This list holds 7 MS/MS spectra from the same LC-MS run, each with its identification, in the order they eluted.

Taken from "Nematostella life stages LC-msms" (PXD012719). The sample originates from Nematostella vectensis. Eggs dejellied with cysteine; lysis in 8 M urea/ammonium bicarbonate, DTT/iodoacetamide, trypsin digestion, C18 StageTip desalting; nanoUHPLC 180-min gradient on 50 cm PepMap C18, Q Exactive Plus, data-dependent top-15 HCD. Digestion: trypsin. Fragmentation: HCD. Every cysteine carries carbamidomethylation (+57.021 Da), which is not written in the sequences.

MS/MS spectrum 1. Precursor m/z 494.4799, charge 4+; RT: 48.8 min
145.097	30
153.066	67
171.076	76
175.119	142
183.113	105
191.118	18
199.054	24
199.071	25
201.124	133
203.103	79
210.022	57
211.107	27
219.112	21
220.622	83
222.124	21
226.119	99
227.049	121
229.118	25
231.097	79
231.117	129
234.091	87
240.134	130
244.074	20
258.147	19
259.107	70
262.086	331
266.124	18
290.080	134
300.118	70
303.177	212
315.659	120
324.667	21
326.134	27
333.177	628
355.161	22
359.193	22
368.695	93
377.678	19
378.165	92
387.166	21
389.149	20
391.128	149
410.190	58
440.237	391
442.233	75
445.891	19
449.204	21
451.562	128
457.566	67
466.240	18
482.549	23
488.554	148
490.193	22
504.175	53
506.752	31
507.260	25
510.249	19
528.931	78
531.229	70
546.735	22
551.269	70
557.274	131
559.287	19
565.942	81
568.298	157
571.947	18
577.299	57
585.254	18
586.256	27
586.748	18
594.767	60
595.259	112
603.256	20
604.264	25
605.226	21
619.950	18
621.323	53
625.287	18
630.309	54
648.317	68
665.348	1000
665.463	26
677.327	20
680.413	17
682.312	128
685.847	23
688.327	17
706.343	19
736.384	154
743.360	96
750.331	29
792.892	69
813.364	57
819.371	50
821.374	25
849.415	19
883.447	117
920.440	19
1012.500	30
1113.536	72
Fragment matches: y1 = 175.12, y2 = 303.18, y3 = 440.24, y3^2+ = 220.62, y4 = 568.30, y5 = 665.35, y5^2+ = 333.18, y6 = 736.38, y6^2+ = 368.70, y7 = 883.45, y7^2+ = 442.23, y8 = 1012.50, y8^2+ = 506.75, y9 = 1113.54, y9^2+ = 557.27, y10^2+ = 621.32, y11^2+ = 685.85, y11^3+ = 457.57, y12^2+ = 743.36, y13^2+ = 792.89, y13^3+ = 528.93, y14^3+ = 571.95, y15^3+ = 625.29, b2 = 262.09, b3 = 391.13, b4 = 490.19, b5 = 605.23, b9^2+ = 546.74, y4-NH3 = 551.27, y5-NH3 = 648.32, y5-NH3^2+ = 324.67, y11-NH3^2+ = 677.33, b2-H2O = 244.07, a2 = 234.09, internal FA-CO = 191.12, internal EV-CO = 201.12, internal TE-CO = 203.10, internal EV-H2O = 211.11, internal FA = 219.11, internal PQ = 226.12, internal EV = 229.12, internal TE = 231.10, internal EK-H2O = 240.13, internal EK = 258.15, internal QH = 266.12, internal CE = 290.08, internal EKT = 359.19, internal TEF = 378.17, internal CEV = 389.15, internal TEFA = 449.20, internal CEVD = 504.18
Rank 1: TCEVDEKTEFAPQHQR
Confidence: 99%
Elemental formula: C82H127N25O30S
Explained intensity: 70%
Bonds covered: 15 of 15
Protein match: Uncharacterized protein (NEMVEDRAFT_v1g243450, A7S7W7)
Location: 482-497
Order not shown by the fragments: none

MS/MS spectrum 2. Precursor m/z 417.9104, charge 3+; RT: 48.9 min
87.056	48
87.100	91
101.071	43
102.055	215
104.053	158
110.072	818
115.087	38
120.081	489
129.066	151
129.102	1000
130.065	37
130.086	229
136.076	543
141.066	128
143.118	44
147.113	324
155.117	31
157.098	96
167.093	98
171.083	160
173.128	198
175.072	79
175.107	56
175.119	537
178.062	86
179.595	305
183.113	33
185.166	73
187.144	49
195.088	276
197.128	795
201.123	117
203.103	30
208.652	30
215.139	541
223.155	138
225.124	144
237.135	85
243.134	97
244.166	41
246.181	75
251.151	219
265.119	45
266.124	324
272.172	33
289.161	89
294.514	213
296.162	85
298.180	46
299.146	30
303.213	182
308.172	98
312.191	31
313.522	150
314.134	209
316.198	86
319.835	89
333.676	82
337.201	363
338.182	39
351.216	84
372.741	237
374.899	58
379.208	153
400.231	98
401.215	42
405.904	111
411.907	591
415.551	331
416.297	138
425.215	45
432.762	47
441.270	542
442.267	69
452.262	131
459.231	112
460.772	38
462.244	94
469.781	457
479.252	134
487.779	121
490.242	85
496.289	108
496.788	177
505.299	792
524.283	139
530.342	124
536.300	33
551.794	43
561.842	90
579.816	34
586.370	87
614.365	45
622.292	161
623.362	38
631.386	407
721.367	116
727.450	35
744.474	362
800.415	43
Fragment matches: y1 = 175.12, y2 = 303.21, y3 = 416.30, y3^2+ = 208.65, y4 = 530.34, y5 = 631.39, y5^2+ = 316.20, y6 = 744.47, y6^2+ = 372.74, y7^2+ = 441.27, y8^2+ = 469.78, y8^3+ = 313.52, y9^2+ = 505.30, y9^3+ = 337.20, y10^2+ = 561.84, y10^3+ = 374.90, b2 = 243.13, y5-NH3 = 614.37, y6-NH3 = 727.45, y7-NH3^2+ = 432.76, y8-H2O^2+ = 460.77, y9-H2O^2+ = 496.29, y9-NH3^2+ = 496.79, b2-H2O = 225.12, b3-H2O = 296.16, b5-H2O = 490.24, a1 = 102.06, a2 = 215.14, p-H2O^3+ = 411.91, internal AG-CO = 101.07, internal AG = 129.07, internal GH-CO = 167.09, internal GH = 195.09, internal HL-CO = 223.16, internal HL = 251.15, internal AGH = 266.12, internal GHL = 308.17, internal LAGH = 379.21, internal LTNL = 442.27, N immonium = 87.06, H immonium = 110.07
Rank 1: ELAGHLTNLKR
Confidence: 99%
Elemental formula: C54H94N18O16
Explained intensity: 53%
Bonds covered: 10 of 10
Order not shown by the fragments: none

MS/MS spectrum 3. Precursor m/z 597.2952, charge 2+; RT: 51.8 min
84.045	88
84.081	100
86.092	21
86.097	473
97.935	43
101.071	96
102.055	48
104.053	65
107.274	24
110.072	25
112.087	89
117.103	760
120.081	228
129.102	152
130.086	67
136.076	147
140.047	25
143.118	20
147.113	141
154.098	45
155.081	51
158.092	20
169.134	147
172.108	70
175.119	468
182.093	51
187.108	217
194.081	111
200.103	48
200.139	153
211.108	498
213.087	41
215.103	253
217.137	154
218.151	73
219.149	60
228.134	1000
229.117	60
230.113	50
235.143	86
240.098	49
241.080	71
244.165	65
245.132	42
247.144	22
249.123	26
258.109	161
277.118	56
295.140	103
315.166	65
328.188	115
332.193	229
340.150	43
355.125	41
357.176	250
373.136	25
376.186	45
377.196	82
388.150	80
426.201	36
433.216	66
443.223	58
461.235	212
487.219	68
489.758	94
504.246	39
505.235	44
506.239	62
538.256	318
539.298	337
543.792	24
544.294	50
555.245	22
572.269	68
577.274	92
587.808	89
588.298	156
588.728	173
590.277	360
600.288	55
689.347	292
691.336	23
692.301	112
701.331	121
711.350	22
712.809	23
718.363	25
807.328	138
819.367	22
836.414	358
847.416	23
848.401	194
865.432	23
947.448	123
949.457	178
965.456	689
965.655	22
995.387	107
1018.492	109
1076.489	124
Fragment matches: y1 = 147.11, y2 = 218.15, y3 = 332.19, y4 = 461.24, y5 = 590.28, y6 = 689.35, y7 = 836.41, y8 = 965.46, b2 = 228.13, b3 = 357.18, b4 = 504.25, y1-H2O = 129.10, y1-NH3 = 130.09, y3-NH3 = 315.17, y4-H2O = 443.22, y5-H2O = 572.27, y8-H2O = 947.45, y9-NH3 = 1076.49, y9-H2O^2+ = 538.26, b2-NH3 = 211.11, b3-NH3 = 340.15, b4-NH3 = 487.22, a2 = 200.14, internal FV-CO = 219.15, internal VE = 229.12, internal QE-CO = 230.11, internal QE-H2O = 240.10, internal FV = 247.14, internal EF-CO = 249.12, internal QE = 258.11, internal EF = 277.12, internal EEN-H2O = 355.13, internal EEN = 373.14, internal EFV = 376.19, E-H2O immonium = 84.05, K-NH3 immonium = 84.08, Q immonium = 101.07, E immonium = 102.06, F immonium = 120.08
Rank 1: VQEFVEENAK picked at isotope +1
Confidence: 90%
Elemental formula: C52H81N13O19
Explained intensity: 50%
Bonds covered: 8 of 9
Order not shown by the fragments: V1-Q2

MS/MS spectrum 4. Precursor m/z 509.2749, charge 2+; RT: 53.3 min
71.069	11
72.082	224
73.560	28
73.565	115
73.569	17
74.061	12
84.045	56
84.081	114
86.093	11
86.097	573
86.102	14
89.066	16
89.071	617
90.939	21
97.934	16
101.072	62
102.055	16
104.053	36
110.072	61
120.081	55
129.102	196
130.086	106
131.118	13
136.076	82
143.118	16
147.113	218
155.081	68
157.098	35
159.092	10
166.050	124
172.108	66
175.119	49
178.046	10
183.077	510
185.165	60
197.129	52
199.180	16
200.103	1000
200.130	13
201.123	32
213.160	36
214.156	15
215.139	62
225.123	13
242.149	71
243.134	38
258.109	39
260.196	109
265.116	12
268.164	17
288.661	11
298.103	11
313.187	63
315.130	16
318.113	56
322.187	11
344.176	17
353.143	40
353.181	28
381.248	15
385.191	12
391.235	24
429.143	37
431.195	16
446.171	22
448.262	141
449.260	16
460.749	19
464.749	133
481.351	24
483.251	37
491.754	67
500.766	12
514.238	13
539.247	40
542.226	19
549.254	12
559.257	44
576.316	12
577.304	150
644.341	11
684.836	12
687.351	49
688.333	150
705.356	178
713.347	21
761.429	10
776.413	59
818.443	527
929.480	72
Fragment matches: y1 = 147.11, y2 = 260.20, y3 = 391.24, y4 = 448.26, y5 = 577.30, y6 = 705.36, y6^2+ = 353.18, y7 = 818.44, b2 = 200.10, b3 = 313.19, y1-H2O = 129.10, y1-NH3 = 130.09, y6-H2O = 687.35, y6-NH3 = 688.33, y6-H2O^2+ = 344.18, y8-NH3 = 929.48, y8-H2O^2+ = 464.75, b2-NH3 = 183.08, a2 = 172.11, p-NH3^2+ = 500.77, internal QL-CO = 214.16, internal QL = 242.15, internal QE = 258.11, internal QEG = 315.13, internal EGM = 318.11, internal EGMI = 431.20, internal QEGM = 446.17, E-H2O immonium = 84.05, K-NH3 immonium = 84.08, L/I immonium = 86.10, Q immonium = 101.07, E immonium = 102.06, M immonium = 104.05
Rank 1: AQLQEGMIK
Confidence: 99%
Elemental formula: C43H76N12O14S
Explained intensity: 66%
Bonds covered: 7 of 8
Protein match: Clathrin heavy chain (NEMVEDRAFT_v1g163153, A7RVC0)
Location: 1115-1123
Order not shown by the fragments: A1-Q2

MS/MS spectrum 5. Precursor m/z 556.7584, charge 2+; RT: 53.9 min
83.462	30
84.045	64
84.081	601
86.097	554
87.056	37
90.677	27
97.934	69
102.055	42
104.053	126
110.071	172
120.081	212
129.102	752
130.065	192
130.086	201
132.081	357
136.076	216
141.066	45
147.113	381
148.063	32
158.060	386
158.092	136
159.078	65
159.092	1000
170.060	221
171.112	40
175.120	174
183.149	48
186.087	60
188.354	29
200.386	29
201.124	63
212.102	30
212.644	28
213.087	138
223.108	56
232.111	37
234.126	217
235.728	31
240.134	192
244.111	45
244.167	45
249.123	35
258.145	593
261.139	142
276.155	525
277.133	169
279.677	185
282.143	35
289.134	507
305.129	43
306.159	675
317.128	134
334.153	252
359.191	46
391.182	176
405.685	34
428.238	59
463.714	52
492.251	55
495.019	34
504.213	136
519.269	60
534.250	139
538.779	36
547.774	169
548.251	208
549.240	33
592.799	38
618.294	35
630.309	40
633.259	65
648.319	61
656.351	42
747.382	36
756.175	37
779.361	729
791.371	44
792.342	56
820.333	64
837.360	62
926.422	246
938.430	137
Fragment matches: y1 = 147.11, y2 = 276.16, y3 = 391.18, y5 = 648.32, y6 = 779.36, y7 = 926.42, y7^2+ = 463.71, b2 = 334.15, b6 = 837.36, y1-H2O = 129.10, y1-NH3 = 130.09, y2-H2O = 258.15, y5-H2O = 630.31, b6-NH3 = 820.33, a2 = 306.16, p-NH3^2+ = 548.25, internal MEKD = 504.21, E-H2O immonium = 84.05, K-NH3 immonium = 84.08, E immonium = 102.06, M immonium = 104.05, F immonium = 120.08, W immonium = 159.09
Rank 1: WFMEKDEK
Confidence: 99%
Elemental formula: C51H73N11O15S
Explained intensity: 54%
Bonds covered: 6 of 7
Protein match: Glutathione transferase (NEMVEDRAFT_v1g113255, A7SCI4)
Location: 109-116
Order not shown by the fragments: E4-K5

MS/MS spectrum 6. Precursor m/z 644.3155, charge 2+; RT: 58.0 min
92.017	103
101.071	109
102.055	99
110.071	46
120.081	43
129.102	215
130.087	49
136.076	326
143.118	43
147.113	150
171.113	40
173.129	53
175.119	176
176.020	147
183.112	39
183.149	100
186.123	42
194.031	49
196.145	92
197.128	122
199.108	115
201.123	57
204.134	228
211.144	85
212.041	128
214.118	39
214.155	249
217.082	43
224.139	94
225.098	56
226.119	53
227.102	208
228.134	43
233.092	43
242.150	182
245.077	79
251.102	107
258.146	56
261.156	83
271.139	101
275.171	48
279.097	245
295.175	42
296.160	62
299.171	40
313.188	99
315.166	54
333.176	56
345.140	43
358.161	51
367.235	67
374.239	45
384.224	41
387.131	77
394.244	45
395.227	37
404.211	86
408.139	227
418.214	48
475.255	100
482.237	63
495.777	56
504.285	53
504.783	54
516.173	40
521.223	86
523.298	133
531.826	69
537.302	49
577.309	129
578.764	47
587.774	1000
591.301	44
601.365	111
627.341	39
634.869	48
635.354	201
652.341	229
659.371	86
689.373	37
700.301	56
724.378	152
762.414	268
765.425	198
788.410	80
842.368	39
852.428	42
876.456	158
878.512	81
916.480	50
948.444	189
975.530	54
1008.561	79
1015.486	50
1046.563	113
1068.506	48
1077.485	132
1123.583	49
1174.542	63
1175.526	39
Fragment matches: y1 = 147.11, y2 = 204.13, y3 = 333.18, y4 = 404.21, y5 = 475.26, y7 = 659.37, y8 = 788.41, y9 = 948.44, y10 = 1077.49, y11 = 1174.54, y11^2+ = 587.77, b2 = 211.14, b6 = 700.30, y1-H2O = 129.10, y1-NH3 = 130.09, y2-H2O = 186.12, y3-H2O = 315.17, y11-H2O^2+ = 578.76, a2 = 183.15, internal PEC = 387.13, internal PECE = 516.17, E immonium = 102.06
Rank 1: IPECEALAAEGK
Confidence: 99%
Elemental formula: C54H90N14O20S
Explained intensity: 30%
Bonds covered: 11 of 11
Order not shown by the fragments: none

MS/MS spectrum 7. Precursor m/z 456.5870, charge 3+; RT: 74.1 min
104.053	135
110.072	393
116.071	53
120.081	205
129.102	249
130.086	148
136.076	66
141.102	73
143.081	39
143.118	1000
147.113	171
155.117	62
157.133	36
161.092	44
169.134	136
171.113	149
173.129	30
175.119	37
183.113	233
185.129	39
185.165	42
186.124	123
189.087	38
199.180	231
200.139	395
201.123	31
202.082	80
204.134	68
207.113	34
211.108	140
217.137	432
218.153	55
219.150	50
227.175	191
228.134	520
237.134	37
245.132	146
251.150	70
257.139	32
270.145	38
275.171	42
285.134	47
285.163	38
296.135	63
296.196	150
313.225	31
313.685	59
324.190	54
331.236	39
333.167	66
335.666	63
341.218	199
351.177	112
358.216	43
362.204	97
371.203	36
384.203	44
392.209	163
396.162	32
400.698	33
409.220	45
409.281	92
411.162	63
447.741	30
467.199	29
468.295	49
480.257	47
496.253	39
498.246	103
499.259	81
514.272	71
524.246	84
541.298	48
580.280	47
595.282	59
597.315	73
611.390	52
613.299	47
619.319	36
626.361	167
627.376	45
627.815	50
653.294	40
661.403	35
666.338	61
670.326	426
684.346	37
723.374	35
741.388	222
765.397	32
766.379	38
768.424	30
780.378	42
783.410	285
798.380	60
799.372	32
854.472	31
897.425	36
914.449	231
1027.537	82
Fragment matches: y1 = 147.11, y2 = 204.13, y3 = 275.17, y4 = 362.20, y5 = 499.26, y6 = 613.30, y7 = 670.33, y7^2+ = 335.67, y8 = 783.41, y8^2+ = 392.21, y9 = 914.45, y10 = 1027.54, y10^2+ = 514.27, b2 = 228.13, b3 = 341.22, y1-H2O = 129.10, y1-NH3 = 130.09, y2-H2O = 186.12, y7-NH3 = 653.29, y8-H2O = 765.40, y8-NH3 = 766.38, y9-NH3 = 897.43, y12-NH3^2+ = 619.32, b2-NH3 = 211.11, b3-NH3 = 324.19, a2 = 200.14, a3 = 313.23, internal HSA = 296.14, internal LLM = 358.22, internal GNHS = 396.16, M immonium = 104.05, H immonium = 110.07
Rank 1: INLLMIGNHSAGK
Confidence: 99%
Elemental formula: C59H102N18O17S
Explained intensity: 43%
Bonds covered: 11 of 12
Protein match: Dynamin N-terminal domain-containing protein (NEMVEDRAFT_v1g171246, A7SJH7)
Location: 57-69
Order not shown by the fragments: I1-N2
Likely also present: GLNVHFVSNIDGTHLAK, 4+, precursor 456.25. Ions: b2 = 171.11, y3 = 331.24, y4 = 468.30, y6 = 626.36, y7 = 741.39, y8 = 854.47